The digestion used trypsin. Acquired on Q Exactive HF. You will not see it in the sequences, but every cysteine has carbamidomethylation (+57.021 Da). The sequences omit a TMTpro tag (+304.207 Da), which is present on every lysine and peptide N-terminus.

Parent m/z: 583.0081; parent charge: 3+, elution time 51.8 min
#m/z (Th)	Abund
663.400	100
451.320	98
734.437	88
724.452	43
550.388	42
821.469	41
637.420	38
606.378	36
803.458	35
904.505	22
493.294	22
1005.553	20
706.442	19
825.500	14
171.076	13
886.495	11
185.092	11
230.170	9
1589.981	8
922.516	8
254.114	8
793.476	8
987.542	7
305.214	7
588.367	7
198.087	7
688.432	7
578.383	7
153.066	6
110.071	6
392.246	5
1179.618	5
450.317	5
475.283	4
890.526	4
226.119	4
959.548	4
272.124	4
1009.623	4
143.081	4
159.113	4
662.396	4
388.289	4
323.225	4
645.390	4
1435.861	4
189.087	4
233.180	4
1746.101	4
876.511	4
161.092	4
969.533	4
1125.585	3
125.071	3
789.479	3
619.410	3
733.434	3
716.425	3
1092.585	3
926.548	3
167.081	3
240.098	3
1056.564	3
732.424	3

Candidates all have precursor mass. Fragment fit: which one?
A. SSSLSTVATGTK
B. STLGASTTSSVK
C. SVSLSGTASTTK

It is B, STLGASTTSSVK. Matches (b and y ions) = 2 for A, 13 for B and 2 for C.

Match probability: 99%
Annotated peaks:
451.32  y1
550.39  y2
637.42  y3
724.45  y4
825.50  y5
926.55  y6
392.25  b1
493.29  b2
606.38  b3
663.40  b4
734.44  b5
821.47  b6
922.52  b7
619.41  y3-H2O
706.44  y4-H2O
475.28  b2-H2O
588.37  b3-H2O
645.39  b4-H2O
716.43  b5-H2O
803.46  b6-H2O
904.51  b7-H2O
1005.55  b8-H2O
1092.59  b9-H2O
1179.62  b10-H2O
578.38  a3
793.48  a6
161.09  internal-ST-CO
171.08  internal-ST-H2O
189.09  internal-ST
305.21  tag ion